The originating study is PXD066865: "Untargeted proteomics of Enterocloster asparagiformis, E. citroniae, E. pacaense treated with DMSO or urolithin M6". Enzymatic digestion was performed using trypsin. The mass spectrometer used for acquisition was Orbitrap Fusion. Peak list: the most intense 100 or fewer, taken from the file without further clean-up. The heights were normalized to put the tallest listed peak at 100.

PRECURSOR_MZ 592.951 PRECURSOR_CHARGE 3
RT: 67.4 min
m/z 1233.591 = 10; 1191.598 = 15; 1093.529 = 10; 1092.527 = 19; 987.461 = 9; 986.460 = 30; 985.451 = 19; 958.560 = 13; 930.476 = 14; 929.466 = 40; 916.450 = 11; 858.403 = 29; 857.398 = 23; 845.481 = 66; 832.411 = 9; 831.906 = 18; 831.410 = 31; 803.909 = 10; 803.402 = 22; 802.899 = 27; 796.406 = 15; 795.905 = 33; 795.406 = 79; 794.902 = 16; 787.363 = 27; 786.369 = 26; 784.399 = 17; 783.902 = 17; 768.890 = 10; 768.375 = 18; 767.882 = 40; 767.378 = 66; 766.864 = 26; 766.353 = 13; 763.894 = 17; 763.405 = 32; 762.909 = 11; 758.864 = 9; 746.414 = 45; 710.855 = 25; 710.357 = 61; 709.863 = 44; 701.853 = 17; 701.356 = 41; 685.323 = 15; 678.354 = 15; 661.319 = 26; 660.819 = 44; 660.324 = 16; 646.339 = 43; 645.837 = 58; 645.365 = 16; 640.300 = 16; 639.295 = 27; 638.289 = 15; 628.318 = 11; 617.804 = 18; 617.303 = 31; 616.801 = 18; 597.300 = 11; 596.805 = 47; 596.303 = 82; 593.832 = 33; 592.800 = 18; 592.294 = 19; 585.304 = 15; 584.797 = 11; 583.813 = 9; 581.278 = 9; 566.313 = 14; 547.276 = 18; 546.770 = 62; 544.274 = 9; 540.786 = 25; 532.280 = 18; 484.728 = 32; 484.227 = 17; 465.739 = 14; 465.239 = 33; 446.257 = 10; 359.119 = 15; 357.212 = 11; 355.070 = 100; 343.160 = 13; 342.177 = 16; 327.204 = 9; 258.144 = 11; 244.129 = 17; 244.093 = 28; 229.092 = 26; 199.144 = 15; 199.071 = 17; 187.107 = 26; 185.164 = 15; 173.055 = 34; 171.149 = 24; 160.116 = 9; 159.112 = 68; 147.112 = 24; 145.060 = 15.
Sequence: NGADEVVYPDRDVAEK - 99%
Formula: C75H117N21O29
Calculated mass: 1775.8326 Da
Intensity explained: 28%
Bond coverage: 7 of 15
Source protein: TrkA N-terminal domain protein (CLOSTASPAR_04293, C0D4U7)
Location: 111-126
Neutral mass: 1775.831 Da
Ion assignments: 147.112: y1; 244.093: internal GAD; 258.144: y2-H2O; 446.257: y4; 465.239: y8 2+; 465.739: y8 2+ isotope; 546.770: y9 2+; 547.276: y9 2+ isotope; 596.303: y10 2+; 596.805: y10 2+ isotope; 645.837: y11 2+; 646.339: y11 2+ isotope; 685.323: b7; 701.356: y12-H2O 2+; 701.853: y12-H2O 2+ isotope; 710.357: y12 2+; 710.855: y12 2+ isotope; 758.864: y13-H2O 2+; 929.466: y8; 930.476: y8 isotope; 1092.527: y9; 1093.529: y9 isotope; 1191.598: y10